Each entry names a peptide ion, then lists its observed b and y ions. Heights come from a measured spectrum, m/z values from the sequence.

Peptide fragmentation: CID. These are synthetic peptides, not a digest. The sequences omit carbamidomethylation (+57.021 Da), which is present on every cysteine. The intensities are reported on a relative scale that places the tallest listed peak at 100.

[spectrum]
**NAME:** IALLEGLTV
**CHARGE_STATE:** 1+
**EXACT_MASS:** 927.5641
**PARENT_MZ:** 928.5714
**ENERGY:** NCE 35
m/e       I         Ion
-----------------------------
298.2125  2         b(3)
332.2180  1         y(3)
389.2395  1         y(4)
411.2966  3         b(4)
518.2820  7         y(5)
540.3392  12        b(5)
597.3607  62        b(6)
631.3661  8         y(6)
710.4447  100       b(7)
744.4502  9         y(7)
811.4924  45        b(8)
815.4873  1         y(8)

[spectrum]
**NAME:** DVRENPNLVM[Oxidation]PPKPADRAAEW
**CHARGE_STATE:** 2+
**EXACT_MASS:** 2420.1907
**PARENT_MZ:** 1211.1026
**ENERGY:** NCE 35
m/e       I         Ion
-----------------------------
614.2892  2         b(5)
632.3151  31        y(5)
825.3849  2         b(7)
895.4487  1         b(16)²⁺
915.4319  5         y(8)
938.4690  3         b(8)
1037.5375 1         b(9)
1104.0549 3         y(19)²⁺
1109.0576 25        b(20)²⁺
1140.5796 2         y(10)
1153.5891 100       y(20)²⁺
1184.5729 10        b(10)
1237.6324 17        y(11)
1483.7362 1         y(13)
1596.8203 2         y(14)
1674.8632 1         b(15)
1789.8901 10        b(16)
1921.9589 2         y(17)

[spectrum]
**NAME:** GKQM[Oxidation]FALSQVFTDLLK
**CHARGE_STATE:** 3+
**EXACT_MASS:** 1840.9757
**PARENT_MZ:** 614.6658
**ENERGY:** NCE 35
m/e       I         Ion
-----------------------------
186.1237  3         b(2)
187.1441  1         y(3)²⁺
231.1125  1         b(4)²⁺
244.6576  1         y(4)²⁺
260.1969  2         y(2)
295.1814  1         y(5)²⁺
314.1823  1         b(3)
340.1653  1         b(6)²⁺
368.7156  2         y(6)²⁺
373.2809  2         y(3)
396.7073  7         b(7)²⁺
418.2498  5         y(7)²⁺
440.2233  8         b(8)²⁺
461.2177  3         b(4)
482.2791  7         y(8)²⁺
488.3079  8         y(4)
504.2526  24        b(9)²⁺
525.7951  14        y(9)²⁺
553.7868  94        b(10)²⁺
582.3372  5         y(10)²⁺
589.3555  16        y(5)
627.3210  4         b(11)²⁺
677.8448  9         b(12)²⁺
679.3232  8         b(6)
691.3900  3         y(12)²⁺
735.3583  4         b(13)²⁺
736.4240  100       y(6)
792.4073  24        b(7)
828.9369  1         y(14)²⁺
835.4924  35        y(7)
848.4424  26        b(15)²⁺
879.4393  5         b(8)
963.5510  7         y(8)
1007.4979 3         b(9)
1050.5830 4         y(9)
1106.5663 1         b(10)
1163.6670 1         y(10)
1234.7042 1         y(11)
1253.6348 1         b(11)
1469.7094 1         b(13)

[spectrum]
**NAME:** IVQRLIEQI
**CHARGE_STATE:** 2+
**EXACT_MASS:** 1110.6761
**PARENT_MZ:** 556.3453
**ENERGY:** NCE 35
m/e       I         Ion
-----------------------------
213.1598  5         b(2)
249.1634  1         b(4)²⁺
260.1605  12        y(2)
341.2183  3         b(3)
362.2474  1         b(6)²⁺
386.2398  1         y(6)²⁺
389.2031  25        y(3)
426.7687  4         b(7)²⁺
450.2691  5         y(7)²⁺
490.7980  100       b(8)²⁺
497.3195  4         b(4)
499.8033  7         y(8)²⁺
502.2871  6         y(4)
610.4035  12        b(5)
615.3712  3         y(5)
723.4875  78        b(6)
771.4723  4         y(6)
852.5302  40        b(7)
899.5309  16        y(7)
980.5887  11        b(8)
998.5993  1         y(8)

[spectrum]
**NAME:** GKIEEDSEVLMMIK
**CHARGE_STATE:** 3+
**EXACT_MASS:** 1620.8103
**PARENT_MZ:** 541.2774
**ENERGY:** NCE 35
m/e       I         Ion
-----------------------------
186.1237  8         b(2)
196.1223  1         y(3)²⁺
260.1969  14        y(2)
261.6425  5         y(4)²⁺
299.2078  2         b(3)
318.1846  27        y(5)²⁺
367.7188  28        y(6)²⁺
380.1796  9         b(7)²⁺
391.2374  25        y(3)
428.2504  14        b(4)
432.2401  9         y(7)²⁺
444.7009  34        b(8)²⁺
475.7561  11        y(8)²⁺
494.2351  65        b(9)²⁺
522.2778  97        y(4)
533.2696  45        y(9)²⁺
550.7772  13        b(10)²⁺
557.2930  7         b(5)
597.7909  7         y(10)²⁺
616.2974  25        b(11)²⁺
635.3619  100       y(5)
662.3122  2         y(11)²⁺
672.3199  15        b(6)
681.8176  23        b(12)²⁺
718.8542  7         y(12)²⁺
734.4303  52        y(6)
738.3597  65        b(13)²⁺
759.3519  7         b(7)
782.9017  3         y(13)²⁺
863.4729  26        y(7)
888.3945  38        b(8)
987.4630  23        b(9)
1065.5319 1         y(9)
1100.5470 2         b(10)
1231.5875 1         b(11)

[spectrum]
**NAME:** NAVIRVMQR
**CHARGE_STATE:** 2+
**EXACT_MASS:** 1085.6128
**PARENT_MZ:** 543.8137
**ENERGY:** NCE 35
m/e       I         Ion
-----------------------------
175.1190  37        y(1)
186.0873  22        b(2)
267.1469  10        y(4)²⁺
277.6741  1         b(5)²⁺
285.1557  65        b(3)
303.1775  13        y(2)
327.2083  2         b(6)²⁺
345.1974  5         y(5)²⁺
392.7285  1         b(7)²⁺
398.2398  5         b(4)
401.7394  10        y(6)²⁺
434.2180  29        y(3)
451.2737  17        y(7)²⁺
486.7922  22        y(8)²⁺
533.2864  59        y(4)
554.3409  20        b(5)
653.4093  13        b(6)
689.3875  6         y(5)
784.4498  30        b(7)
802.4716  12        y(6)
901.5400  2         y(7)
912.5084  100       b(8)
972.5771  1         y(8)

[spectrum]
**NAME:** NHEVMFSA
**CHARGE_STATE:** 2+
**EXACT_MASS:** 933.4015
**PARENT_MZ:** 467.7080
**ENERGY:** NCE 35
m/e       I         Ion
-----------------------------
177.0870  18        y(2)
252.1091  1         b(2)
306.1339  1         b(5)²⁺
324.1554  18        y(3)
379.6682  4         b(6)²⁺
381.1517  1         b(3)
410.6866  1         y(7)²⁺
423.1842  100       b(7)²⁺
455.1959  8         y(4)
480.2201  9         b(4)
554.2643  1         y(5)
611.2606  27        b(5)
683.3069  1         y(6)
758.3290  61        b(6)
845.3610  11        b(7)

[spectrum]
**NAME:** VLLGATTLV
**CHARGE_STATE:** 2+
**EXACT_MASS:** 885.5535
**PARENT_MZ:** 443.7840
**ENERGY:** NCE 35
m/e       I         Ion
-----------------------------
213.1598  7         b(2)
231.1703  22        y(2)
326.2438  28        b(3)
332.2180  9         y(3)
383.2653  5         b(4)
433.2657  100       y(4)
454.3024  67        b(5)
504.3028  2         y(5)
555.3501  12        b(6)
561.3243  8         y(6)
656.3978  14        b(7)
674.4083  4         y(7)
769.4818  60        b(8)
787.4924  4         y(8)

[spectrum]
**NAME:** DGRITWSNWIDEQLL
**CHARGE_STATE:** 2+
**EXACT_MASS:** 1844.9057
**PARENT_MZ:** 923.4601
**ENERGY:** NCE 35
m/e       I         Ion
-----------------------------
329.1568  2         b(3)
373.2445  6         y(3)
442.2408  3         b(4)
502.2871  1         y(4)
543.2885  6         b(5)
558.7647  1         b(9)²⁺
615.3067  1         b(10)²⁺
617.3141  4         y(5)
672.8202  4         b(11)²⁺
729.3679  19        b(6)
730.3981  11        y(6)
737.3415  6         b(12)²⁺
801.3708  46        b(13)²⁺
816.3999  7         b(7)
837.4359  1         y(13)²⁺
857.9128  100       b(14)²⁺
865.9467  1         y(14)²⁺
916.4775  1         y(7)
930.4428  7         b(8)
1030.5204 3         y(8)
1116.5221 16        b(9)
1117.5524 17        y(9)
1229.6062 33        b(10)
1303.6317 5         y(10)
1344.6332 7         b(11)
1404.6794 3         y(11)
1473.6757 8         b(12)
1517.7634 1         y(12)
1601.7343 5         b(13)
1714.8184 1         b(14)

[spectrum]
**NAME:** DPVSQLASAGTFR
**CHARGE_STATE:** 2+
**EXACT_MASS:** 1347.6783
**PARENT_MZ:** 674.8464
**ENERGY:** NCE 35
m/e       I         Ion
-----------------------------
213.0870  2         b(2)
312.1554  23        b(3)
322.1874  10        y(2)
355.1850  1         y(7)²⁺
399.1874  12        b(4)
423.2350  20        y(3)
480.2565  66        y(4)
519.2723  2         y(10)²⁺
527.2460  23        b(5)
551.2936  39        y(5)
568.8066  9         y(11)²⁺
617.3329  12        y(12)²⁺
638.3256  88        y(6)
640.3301  74        b(6)
709.3628  100       y(7)
711.3672  58        b(7)
798.3992  25        b(8)
822.4468  50        y(8)
869.4363  31        b(9)
926.4578  14        b(10)
950.5054  29        y(9)
1027.5055 10        b(11)
1037.5375 75        y(10)
1136.6058 5         y(11)
1174.5739 4         b(12)

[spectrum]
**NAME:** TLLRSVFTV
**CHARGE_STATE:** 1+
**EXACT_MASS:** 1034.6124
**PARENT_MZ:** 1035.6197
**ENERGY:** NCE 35
m/e       I         Ion
-----------------------------
328.2231  5         b(3)
366.2024  12        y(3)
465.2708  1         y(4)
484.3242  77        b(4)
552.3028  3         y(5)
571.3562  31        b(5)
670.4246  24        b(6)
708.4039  24        y(6)
817.4930  50        b(7)
821.4880  21        y(7)
918.5407  100       b(8)
934.5720  16        y(8)

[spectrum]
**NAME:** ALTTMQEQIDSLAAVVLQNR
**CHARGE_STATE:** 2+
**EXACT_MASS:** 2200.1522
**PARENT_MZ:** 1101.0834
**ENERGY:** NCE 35
m/e       I         Ion
-----------------------------
387.2238  4         b(4)
417.2205  6         y(3)
518.2643  4         b(5)
530.3045  51        y(4)
535.8195  7         y(10)²⁺
629.3729  100       y(5)
646.3229  11        b(6)
728.4413  43        y(6)
775.3655  7         b(7)
778.4255  7         y(14)²⁺
799.4785  59        y(7)
842.4548  17        y(15)²⁺
870.5156  40        y(8)
903.4241  18        b(8)
958.4990  17        y(17)²⁺
983.5997  16        y(9)
1016.5081 32        b(9)
1065.5648 60        y(19)²⁺
1070.6317 49        y(10)
1131.5350 8         b(10)
1185.6586 36        y(11)
1218.5671 10        b(11)
1298.7427 23        y(12)
1331.6511 23        b(12)
1402.6882 17        b(13)
1426.8013 15        y(13)
1473.7253 25        b(14)
1555.8439 19        y(14)
1572.7938 33        b(15)
1671.8622 24        b(16)
1683.9025 9         y(15)
1784.9463 6         b(17)
1814.9429 7         y(16)